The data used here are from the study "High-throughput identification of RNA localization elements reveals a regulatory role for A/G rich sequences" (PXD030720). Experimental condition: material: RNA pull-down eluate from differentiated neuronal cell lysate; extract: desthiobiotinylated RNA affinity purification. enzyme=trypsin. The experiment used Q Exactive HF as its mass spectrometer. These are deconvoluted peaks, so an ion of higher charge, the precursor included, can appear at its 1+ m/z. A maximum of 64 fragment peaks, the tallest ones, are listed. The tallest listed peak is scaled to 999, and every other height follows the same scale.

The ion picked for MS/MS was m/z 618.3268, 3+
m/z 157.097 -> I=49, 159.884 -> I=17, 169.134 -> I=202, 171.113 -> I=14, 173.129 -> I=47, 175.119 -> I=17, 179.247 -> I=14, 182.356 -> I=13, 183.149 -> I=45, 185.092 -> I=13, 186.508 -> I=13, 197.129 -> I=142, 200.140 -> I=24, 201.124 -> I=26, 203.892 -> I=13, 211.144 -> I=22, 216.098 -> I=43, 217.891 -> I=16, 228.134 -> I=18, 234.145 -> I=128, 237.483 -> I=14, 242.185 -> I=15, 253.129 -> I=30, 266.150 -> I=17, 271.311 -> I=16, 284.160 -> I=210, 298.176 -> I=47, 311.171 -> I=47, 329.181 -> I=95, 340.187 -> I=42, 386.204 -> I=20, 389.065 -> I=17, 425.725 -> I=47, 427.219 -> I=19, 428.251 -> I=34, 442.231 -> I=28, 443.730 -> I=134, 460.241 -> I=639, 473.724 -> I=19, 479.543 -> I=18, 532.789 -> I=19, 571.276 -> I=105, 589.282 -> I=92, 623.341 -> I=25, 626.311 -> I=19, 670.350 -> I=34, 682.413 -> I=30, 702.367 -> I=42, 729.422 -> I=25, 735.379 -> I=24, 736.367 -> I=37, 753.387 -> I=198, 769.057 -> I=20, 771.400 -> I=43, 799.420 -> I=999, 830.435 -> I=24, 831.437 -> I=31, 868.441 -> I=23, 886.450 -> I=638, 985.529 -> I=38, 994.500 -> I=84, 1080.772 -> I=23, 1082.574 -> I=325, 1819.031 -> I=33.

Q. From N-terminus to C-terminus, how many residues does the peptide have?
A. 18 amino acid residues.

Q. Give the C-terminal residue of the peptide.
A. It is lysine (K).

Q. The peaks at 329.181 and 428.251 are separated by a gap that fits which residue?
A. The match is valine (V): gap 99.070, residue mass 99.068.

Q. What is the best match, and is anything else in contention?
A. LSQVNGATPVSPIEPESK
Match confidence: 99%

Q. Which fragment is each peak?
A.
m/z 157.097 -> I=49 internal SP-28, 159.884 -> I=17 unknown, 169.134 -> I=202 internal PV-28, 171.113 -> I=14 unknown, 173.129 -> I=47 a2, 175.119 -> I=17 unknown, 179.247 -> I=14 unknown, 182.356 -> I=13 unknown, 183.149 -> I=45 internal PI-28, 185.092 -> I=13 internal SP, 186.508 -> I=13 unknown, 197.129 -> I=142 internal PV, 200.140 -> I=24 internal QV-28, 201.124 -> I=26 b2, 203.892 -> I=13 unknown, 211.144 -> I=22 internal PI, 216.098 -> I=43 internal SQ, 217.891 -> I=16 unknown, 228.134 -> I=18 internal QV, 234.145 -> I=128 y2, 237.483 -> I=14 unknown, 242.185 -> I=15 unknown, 253.129 -> I=30 unknown, 266.150 -> I=17 internal PVS-18, 271.311 -> I=16 unknown, 284.160 -> I=210 internal PVS, 298.176 -> I=47 internal TPV, 311.171 -> I=47 b3-18, 329.181 -> I=95 b3, 340.187 -> I=42 internal PIE, 386.204 -> I=20 unknown, 389.065 -> I=17 unknown, 425.725 -> I=47 unknown, 427.219 -> I=19 internal SPIE, 428.251 -> I=34 b4, 442.231 -> I=28 y4-18, 443.730 -> I=134 y8^2+, 460.241 -> I=639 y4, 473.724 -> I=19 unknown, 479.543 -> I=18 unknown, 532.789 -> I=19 y10-18^2+, 571.276 -> I=105 y5-18, 589.282 -> I=92 y5, 623.341 -> I=25 internal PVSPIE, 626.311 -> I=19 unknown, 670.350 -> I=34 b7, 682.413 -> I=30 unknown, 702.367 -> I=42 y6, 729.422 -> I=25 unknown, 735.379 -> I=24 unknown, 736.367 -> I=37 unknown, 753.387 -> I=198 b8-18, 769.057 -> I=20 unknown, 771.400 -> I=43 b8, 799.420 -> I=999 y7, 830.435 -> I=24 unknown, 831.437 -> I=31 unknown, 868.441 -> I=23 unknown, 886.450 -> I=638 y8, 985.529 -> I=38 y9, 994.500 -> I=84 unknown, 1080.772 -> I=23 unknown, 1082.574 -> I=325 y10, 1819.031 -> I=33 unknown.